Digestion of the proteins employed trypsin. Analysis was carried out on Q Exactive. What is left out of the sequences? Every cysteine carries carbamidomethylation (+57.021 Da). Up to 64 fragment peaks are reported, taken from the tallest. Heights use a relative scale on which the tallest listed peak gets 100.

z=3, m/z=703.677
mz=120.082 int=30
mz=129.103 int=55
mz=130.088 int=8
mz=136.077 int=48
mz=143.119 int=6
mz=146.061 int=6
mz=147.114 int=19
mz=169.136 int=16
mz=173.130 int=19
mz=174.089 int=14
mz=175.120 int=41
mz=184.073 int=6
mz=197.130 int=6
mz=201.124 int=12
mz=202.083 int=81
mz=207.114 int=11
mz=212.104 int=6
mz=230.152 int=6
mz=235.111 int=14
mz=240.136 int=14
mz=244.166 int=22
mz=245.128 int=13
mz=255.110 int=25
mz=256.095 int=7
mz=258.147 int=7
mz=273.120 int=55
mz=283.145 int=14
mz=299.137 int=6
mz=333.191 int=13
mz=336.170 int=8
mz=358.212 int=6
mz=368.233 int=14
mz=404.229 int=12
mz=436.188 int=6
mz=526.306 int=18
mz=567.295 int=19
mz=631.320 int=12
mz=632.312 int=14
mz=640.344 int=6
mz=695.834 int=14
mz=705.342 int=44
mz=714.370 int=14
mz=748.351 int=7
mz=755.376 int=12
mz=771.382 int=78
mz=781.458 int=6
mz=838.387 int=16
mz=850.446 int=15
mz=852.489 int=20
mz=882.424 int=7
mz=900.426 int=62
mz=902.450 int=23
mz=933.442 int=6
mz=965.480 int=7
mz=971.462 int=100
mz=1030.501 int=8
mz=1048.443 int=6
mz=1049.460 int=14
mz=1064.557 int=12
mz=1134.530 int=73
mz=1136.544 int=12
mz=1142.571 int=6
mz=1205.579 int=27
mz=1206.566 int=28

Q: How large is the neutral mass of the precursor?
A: 2108.009 Da, from (m/z − 1.00728) × 3.

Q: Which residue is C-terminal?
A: Lysine, written K.

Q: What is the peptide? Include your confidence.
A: KTPNSYM(+15.99)LQQFDNPANPK
Match confidence: almost certain, 99%
Other contenders: n/a

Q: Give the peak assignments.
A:
- 120.082: immonium F
- 129.103: y1-H2O
- 130.088: y1-NH3
- 136.077: immonium Y
- 147.114: y1
- 230.152: b2
- 244.166: y2
- 358.212: y3
- 526.306: y5
- 640.344: y6
- 755.376: y7
- 838.387: b7
- 902.450: y8
- 933.442: b16 2+
- 1030.501: y9

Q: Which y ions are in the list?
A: y1, y2, y3, y5, y6, y7, y8 and y9.

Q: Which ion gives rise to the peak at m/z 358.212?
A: m/z 358.212: y3, the last 3 residues (NPK), charge 1+.

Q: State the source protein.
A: Cysteine synthase, chloroplastic/chromoplastic (OASB, P47999), residues 208 to 225.

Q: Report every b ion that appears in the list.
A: b2, b7 and b16.